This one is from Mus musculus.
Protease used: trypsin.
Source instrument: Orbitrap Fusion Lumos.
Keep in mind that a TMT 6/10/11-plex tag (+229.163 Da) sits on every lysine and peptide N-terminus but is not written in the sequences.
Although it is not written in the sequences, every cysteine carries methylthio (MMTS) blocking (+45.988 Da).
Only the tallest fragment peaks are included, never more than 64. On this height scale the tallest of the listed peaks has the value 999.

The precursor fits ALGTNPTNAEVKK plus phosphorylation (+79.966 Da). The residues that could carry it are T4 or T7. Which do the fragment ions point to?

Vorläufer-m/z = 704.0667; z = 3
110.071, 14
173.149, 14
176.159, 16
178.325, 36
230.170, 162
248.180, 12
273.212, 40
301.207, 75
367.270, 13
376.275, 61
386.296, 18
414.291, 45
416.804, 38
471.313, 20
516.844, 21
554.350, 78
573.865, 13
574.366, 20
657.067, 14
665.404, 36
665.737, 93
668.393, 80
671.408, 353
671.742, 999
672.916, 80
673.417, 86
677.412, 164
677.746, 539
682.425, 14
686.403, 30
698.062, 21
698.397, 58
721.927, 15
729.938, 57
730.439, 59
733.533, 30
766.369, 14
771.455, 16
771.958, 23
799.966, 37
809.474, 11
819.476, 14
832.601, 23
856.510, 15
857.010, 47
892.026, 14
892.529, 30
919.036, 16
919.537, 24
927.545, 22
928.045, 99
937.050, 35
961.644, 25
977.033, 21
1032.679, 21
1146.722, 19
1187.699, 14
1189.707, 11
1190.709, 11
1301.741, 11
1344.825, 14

Fits T4, not T7: y8++ at 672.916, y9++ at 729.938 and b5 at 766.369. The site turns out to be T4: ALGT[Phospho]NPTNAEVKK.

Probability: 0.99
Peak identities: 230.170 is tag ion | 273.212 is a1 | 301.207 is b1 | 367.270 is y2++ | 376.275 is y1 | 386.296 is a2 | 414.291 is b2 | 416.804 is y3++ | 471.313 is b3 | 516.844 is y5++ | 554.350 is b4-H3PO4 | 573.865 is y6++ | 668.393 is b5-H3PO4 | 671.408 is precursor-H3PO4+++ | 672.916 is y8++ | 673.417 is y8++ 13C | 698.062 is precursor-H2O+++ | 698.397 is precursor-NH3+++ | 729.938 is y9++ | 730.439 is y9++ 13C | 733.533 is y2 | 766.369 is b5 | 771.455 is y10-H3PO4++ | 771.958 is y10-H3PO4++ 13C | 799.966 is y11-H3PO4++ | 832.601 is y3 | 856.510 is y12-H3PO4++ | 961.644 is y4 | 1032.679 is y5 | 1146.722 is y6 | 1344.825 is y8